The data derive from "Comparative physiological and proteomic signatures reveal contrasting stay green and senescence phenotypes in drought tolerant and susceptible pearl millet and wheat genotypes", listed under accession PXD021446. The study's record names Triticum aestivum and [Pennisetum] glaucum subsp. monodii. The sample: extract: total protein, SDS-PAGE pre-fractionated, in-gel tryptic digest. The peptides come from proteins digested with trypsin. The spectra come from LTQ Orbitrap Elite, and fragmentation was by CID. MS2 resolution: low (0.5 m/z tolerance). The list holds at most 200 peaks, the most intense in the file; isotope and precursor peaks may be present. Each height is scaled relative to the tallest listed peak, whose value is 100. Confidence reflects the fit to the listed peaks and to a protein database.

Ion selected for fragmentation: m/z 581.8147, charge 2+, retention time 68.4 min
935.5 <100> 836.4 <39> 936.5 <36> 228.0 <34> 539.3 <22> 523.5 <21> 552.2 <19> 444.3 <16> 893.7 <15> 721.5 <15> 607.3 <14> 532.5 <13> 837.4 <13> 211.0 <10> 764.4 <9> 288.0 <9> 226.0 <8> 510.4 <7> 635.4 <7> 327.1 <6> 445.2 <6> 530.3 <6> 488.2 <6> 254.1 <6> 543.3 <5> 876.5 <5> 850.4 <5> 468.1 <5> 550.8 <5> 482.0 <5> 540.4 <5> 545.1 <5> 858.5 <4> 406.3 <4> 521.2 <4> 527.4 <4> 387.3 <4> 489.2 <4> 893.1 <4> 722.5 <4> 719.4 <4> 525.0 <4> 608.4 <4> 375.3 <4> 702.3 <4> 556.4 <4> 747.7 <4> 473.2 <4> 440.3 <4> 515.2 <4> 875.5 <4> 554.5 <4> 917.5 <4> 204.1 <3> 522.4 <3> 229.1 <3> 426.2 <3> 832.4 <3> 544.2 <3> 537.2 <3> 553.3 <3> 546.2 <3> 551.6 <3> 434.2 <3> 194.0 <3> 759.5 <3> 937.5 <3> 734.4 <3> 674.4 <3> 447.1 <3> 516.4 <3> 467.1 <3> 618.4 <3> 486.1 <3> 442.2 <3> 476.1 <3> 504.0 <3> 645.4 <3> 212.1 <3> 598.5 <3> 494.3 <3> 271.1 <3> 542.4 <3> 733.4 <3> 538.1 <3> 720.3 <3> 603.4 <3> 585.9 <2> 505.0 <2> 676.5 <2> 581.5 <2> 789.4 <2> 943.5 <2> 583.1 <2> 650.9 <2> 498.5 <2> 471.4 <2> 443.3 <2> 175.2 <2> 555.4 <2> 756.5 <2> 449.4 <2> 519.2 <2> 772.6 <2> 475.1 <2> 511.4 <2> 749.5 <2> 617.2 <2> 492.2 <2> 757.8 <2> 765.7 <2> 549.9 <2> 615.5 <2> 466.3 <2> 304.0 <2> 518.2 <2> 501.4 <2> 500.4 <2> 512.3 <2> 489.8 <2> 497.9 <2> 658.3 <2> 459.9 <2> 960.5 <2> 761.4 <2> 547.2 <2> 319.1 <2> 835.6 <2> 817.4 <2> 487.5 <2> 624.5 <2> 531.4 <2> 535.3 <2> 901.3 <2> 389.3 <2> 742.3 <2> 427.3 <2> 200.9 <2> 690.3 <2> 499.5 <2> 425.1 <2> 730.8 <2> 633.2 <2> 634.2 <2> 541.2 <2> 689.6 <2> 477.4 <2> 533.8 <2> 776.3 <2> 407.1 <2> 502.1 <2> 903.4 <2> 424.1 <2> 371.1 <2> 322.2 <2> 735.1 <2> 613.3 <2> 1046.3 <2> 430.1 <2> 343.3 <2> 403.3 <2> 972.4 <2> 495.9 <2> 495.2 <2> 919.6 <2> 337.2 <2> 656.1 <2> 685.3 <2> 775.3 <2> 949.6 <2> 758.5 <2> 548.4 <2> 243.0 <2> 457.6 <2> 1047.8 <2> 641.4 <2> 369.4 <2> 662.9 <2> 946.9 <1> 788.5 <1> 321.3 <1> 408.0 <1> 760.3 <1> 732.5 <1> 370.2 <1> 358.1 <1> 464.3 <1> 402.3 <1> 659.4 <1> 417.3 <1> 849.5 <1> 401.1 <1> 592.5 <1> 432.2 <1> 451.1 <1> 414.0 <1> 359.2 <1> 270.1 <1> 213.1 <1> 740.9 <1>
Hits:
#1 VQVDNYGVLR [almost certain, 99%]
Elemental formula: C51H83N15O16; Theoretical neutral mass: 1161.6142 Da; Precursor error: +0.5 ppm; Matched intensity: 44%; Measured neutral mass: 1161.615 Da; Order taken from the database: none
Fragment ions: y1 (175.2) | b2-17 (211.0) | b2 (228.0) | y2 (288.0) | b3 (327.1) | y3 (387.3) | b4 (442.2) | y4 (444.3) | y4 isotope (445.2) | y9-18^2 (523.5) | y9^2 (532.5) | b5-17 (539.3) | b5-17 isotope (540.4) | y5 (607.3) | y5 isotope (608.4) | b6-17 (702.3) | b6 (719.4) | y6 (721.5) | y6 isotope (722.5) | y7 (836.4) | y7 isotope (837.4) | y8 (935.5) | y8 isotope (936.5)